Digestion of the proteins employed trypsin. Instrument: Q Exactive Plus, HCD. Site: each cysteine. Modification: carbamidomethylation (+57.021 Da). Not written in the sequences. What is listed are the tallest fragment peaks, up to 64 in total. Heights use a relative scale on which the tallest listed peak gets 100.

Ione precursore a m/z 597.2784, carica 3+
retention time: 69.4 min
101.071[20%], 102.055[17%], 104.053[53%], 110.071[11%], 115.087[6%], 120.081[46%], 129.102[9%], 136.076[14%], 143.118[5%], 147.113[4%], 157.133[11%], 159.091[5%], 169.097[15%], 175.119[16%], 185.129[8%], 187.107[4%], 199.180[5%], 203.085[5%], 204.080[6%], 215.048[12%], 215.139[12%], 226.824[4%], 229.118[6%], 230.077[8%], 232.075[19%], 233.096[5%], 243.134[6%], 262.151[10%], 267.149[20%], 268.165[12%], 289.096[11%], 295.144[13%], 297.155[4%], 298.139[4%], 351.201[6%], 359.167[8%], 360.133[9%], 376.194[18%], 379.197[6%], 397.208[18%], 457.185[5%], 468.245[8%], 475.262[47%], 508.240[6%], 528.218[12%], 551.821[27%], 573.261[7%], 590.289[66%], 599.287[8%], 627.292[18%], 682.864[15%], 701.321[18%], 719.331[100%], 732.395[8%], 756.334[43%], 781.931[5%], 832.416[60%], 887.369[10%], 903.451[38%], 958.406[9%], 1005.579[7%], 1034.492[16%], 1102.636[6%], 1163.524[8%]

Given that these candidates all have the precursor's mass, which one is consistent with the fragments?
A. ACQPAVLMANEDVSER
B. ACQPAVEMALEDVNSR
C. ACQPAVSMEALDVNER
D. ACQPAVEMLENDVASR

B, i.e. ACQPAVEMALEDVNSR.

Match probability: 99%
Interpreted peaks:
101.071,immonium Q
102.055,immonium E
104.053,immonium M
157.133,internal-AL-CO
169.097,internal-PA
175.119,y1
185.129,internal-AL
203.085,internal-MA
204.080,a2
215.139,internal-LE-CO
229.118,internal-VE
232.075,b2
243.134,internal-LE
262.151,y2
268.165,internal-PAV
289.096,internal-CQ
297.155,internal-QPA
359.167,y3-NH3
360.133,b3
376.194,y3
397.208,internal-PAVE
457.185,b4
475.262,y4
528.218,b5
573.261,y5-NH3
590.289,y5
599.287,internal-PAVEMA
627.292,b6
701.321,y6-H2O
719.331,y6
756.334,b7
832.416,y7
887.369,b8
903.451,y8
958.406,b9
1034.492,y9